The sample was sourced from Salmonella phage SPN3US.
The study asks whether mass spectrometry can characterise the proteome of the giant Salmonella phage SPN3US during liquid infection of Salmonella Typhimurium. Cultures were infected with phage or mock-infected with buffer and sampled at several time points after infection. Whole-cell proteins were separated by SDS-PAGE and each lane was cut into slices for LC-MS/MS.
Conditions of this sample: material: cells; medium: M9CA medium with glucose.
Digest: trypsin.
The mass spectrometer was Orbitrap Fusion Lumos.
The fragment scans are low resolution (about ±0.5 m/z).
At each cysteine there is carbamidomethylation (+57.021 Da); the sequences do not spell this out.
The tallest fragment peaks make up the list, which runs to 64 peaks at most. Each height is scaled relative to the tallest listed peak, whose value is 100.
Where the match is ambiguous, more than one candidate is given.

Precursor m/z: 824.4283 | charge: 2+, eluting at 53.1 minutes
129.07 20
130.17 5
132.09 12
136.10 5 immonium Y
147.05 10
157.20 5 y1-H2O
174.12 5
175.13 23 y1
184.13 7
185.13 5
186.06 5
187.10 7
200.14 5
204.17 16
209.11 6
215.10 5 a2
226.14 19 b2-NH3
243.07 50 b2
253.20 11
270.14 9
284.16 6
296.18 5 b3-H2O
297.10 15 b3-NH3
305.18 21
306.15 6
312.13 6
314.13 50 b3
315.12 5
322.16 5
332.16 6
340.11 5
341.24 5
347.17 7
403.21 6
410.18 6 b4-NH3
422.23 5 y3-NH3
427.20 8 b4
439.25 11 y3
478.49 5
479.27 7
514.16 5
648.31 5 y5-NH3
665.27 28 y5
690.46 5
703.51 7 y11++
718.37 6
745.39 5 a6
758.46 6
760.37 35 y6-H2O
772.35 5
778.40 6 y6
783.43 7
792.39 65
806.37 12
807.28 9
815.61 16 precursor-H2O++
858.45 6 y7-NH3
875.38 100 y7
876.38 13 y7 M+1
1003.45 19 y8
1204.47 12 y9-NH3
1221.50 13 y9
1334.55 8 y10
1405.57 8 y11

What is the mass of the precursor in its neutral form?
Neutral mass = 2 × (m/z − 1.00728) = 1646.842 Da.

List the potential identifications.
NQALW(+31.99)KPLPEYTR (fairly high)

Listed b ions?
b2, b3 and b4.

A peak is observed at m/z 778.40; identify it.
What appears at m/z 778.40 is y6, namely the last 6 residues (LPEYTR), charge 1+.